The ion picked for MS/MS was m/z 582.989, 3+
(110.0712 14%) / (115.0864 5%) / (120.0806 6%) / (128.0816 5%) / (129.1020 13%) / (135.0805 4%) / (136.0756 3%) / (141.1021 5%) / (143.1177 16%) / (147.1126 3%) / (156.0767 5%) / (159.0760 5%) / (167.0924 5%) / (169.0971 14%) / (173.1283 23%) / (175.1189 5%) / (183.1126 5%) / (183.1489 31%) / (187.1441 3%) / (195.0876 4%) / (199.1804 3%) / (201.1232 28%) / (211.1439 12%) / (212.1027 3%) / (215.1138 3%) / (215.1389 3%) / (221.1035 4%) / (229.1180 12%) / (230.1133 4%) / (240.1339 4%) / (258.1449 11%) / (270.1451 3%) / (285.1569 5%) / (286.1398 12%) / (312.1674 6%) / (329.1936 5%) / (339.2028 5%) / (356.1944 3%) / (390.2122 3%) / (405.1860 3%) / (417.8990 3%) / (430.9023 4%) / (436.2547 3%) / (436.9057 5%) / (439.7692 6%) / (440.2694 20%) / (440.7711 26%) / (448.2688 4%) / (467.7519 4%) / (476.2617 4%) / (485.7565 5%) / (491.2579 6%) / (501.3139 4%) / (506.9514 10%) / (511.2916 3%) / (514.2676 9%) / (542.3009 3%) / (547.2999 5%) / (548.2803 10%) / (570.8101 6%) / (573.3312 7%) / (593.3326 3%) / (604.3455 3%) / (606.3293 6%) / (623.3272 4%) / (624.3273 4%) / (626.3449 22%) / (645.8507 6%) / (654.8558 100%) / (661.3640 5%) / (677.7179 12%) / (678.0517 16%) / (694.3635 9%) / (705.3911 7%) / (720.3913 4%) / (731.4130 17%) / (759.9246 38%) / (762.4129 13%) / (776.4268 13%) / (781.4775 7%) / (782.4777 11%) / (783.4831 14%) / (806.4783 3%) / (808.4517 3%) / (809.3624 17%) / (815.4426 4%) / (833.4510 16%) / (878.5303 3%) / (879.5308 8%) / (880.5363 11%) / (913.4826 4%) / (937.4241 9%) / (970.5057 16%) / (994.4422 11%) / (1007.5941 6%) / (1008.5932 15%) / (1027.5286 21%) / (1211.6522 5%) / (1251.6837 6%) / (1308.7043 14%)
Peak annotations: nothing assigned
Matches: none found
Neutral mass: 1745.945 Da

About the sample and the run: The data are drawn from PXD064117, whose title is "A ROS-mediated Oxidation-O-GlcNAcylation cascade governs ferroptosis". The sample under study is from Homo sapiens. Sample details: material: immunoprecipitated FOXK2 protein; extract: FOXK2 immunoprecipitation, S-Trap digest. The digestion used trypsin. Instrument used: Orbitrap Fusion Lumos. Fragmentation used: HCD.